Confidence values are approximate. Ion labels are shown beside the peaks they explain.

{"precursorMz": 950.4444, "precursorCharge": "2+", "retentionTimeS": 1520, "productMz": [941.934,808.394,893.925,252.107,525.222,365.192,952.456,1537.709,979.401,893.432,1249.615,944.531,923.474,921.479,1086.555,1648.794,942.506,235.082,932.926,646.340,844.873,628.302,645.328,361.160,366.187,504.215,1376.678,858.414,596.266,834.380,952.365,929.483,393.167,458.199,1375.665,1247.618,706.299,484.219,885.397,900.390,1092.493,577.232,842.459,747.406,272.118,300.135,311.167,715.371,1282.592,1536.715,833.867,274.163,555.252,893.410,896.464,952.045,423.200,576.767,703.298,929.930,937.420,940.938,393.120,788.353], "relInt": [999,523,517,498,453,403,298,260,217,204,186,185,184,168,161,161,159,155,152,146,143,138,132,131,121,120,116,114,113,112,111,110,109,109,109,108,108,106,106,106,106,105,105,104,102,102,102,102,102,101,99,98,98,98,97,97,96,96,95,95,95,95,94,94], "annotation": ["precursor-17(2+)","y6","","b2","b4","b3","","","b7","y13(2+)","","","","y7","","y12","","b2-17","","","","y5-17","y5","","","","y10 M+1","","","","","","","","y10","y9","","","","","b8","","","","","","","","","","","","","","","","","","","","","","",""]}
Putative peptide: NHIC[Carbamidomethyl]QYYIYDLQNR
Conf.: 99%
Calculated mass: 1898.8734 Da | Mass error: +0.5 ppm | Share of listed intensity explained: 42% | Bond coverage: 8 of 13 | Protein match: Structural maintenance of chromosomes protein 4 (Smc4, Q8CG47) | Observed mass: 1898.874 Da | Order not shown by the fragments: D10-R14

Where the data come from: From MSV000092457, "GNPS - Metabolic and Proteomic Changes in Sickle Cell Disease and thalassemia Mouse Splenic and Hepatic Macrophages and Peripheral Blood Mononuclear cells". organism=Mus musculus. Experimental condition: material: spleen macrophages; health: beta-thalassemia; genotype: Hbbth3/+ (heterozygous beta1/beta2 globin deletion). The protein sample was treated with trypsin for digestion. Instrument for these spectra: timsTOF Pro 2.